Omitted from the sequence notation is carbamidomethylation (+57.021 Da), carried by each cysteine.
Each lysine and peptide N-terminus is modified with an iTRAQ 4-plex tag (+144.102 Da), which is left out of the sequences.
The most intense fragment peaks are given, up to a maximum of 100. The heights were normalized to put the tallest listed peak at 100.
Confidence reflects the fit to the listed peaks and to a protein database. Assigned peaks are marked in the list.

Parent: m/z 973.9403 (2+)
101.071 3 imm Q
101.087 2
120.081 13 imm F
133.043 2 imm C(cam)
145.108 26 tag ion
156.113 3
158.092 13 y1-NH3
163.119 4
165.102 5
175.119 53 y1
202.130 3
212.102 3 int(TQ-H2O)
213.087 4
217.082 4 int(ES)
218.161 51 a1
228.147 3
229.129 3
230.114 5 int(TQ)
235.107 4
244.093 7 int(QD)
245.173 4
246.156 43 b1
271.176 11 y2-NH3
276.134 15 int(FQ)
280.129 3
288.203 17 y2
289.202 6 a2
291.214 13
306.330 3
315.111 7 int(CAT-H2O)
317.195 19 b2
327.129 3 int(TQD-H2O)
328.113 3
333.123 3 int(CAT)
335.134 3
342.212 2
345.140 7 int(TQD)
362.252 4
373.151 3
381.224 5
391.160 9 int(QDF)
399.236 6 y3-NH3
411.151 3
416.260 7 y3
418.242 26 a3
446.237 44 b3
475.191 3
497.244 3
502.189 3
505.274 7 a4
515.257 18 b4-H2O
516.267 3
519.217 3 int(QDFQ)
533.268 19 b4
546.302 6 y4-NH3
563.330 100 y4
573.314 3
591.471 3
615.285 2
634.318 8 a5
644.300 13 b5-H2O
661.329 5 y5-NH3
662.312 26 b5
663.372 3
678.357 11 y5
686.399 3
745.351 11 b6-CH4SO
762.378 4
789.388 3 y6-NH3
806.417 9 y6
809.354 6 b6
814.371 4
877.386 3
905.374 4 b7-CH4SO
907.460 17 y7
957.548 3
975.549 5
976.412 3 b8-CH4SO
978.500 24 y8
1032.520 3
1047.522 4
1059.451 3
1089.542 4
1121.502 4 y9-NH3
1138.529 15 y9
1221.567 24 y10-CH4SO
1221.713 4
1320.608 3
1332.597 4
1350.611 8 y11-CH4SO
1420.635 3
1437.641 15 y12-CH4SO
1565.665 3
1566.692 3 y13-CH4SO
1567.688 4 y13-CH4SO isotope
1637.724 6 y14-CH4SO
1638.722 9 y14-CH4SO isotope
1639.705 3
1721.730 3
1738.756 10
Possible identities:
  TAESEM[Oxidation]CATQDFQLR - almost certain, 99%
PTMs: oxidation on M6 | Monoisotopic mass: 1945.8632 Da | Precursor mass error: +1.5 ppm | Backbone bonds with an ion: 14 of 14 | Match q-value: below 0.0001 | Measured neutral mass: 1945.866 Da

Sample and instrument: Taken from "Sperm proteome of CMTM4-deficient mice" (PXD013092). This sample is of Mus musculus origin. Experimental condition: material: sperm; itraq mix: Cmtm4 knockout and wild type. Enzyme: trypsin. Instrument of acquisition: Q Exactive.